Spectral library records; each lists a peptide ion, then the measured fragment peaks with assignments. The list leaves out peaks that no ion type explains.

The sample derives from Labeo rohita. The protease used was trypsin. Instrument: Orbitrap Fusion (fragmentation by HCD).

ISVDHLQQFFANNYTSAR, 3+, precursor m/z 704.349
120.079	100	imm(F)
136.074	14	imm(Y)
173.127	8	a2
175.118	19	y1
201.121	13	b2
333.185	8	y3
434.232	33	y4
597.296	31	y5
665.354	8	b6
694.310	9	y6-NH3
711.337	21	y6
793.405	15	b7
825.379	38	y7
879.391	17	y8-NH3
896.415	48	y8
921.465	30	b8
999.468	8	y17++
1043.479	31	y9
1068.539	20	b9
1173.538	8	y10-NH3
1190.553	10	y10
Reliability: confident, 99%

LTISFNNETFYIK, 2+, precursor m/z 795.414
120.080	45	imm(F)
129.102	31	y1-H2O
130.085	17	y1-NH3
136.075	51	imm(Y)
147.112	42	y1
173.127	15	int. IS-CO
187.142	85	a2
197.127	55	b2-H2O
201.121	34	int. IS
215.137	87	b2
244.091	24	int. NE
260.194	29	y2
310.210	51	b3-H2O
570.325	19	y4
914.454	21	y7
1028.495	80	y8
1175.562	43	y9
1262.587	80	y10
1263.597	100	y10 isotope
1375.683	29	y11
Reliability: confident, 99%

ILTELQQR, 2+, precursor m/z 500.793
175.117	22	y1
199.179	46	a2
227.174	15	b2
431.234	9	y3
435.243	7	y7-H2O++
544.316	21	y4
673.357	21	y5
774.405	100	y6
887.489	19	y7
Reliability: confident, 99%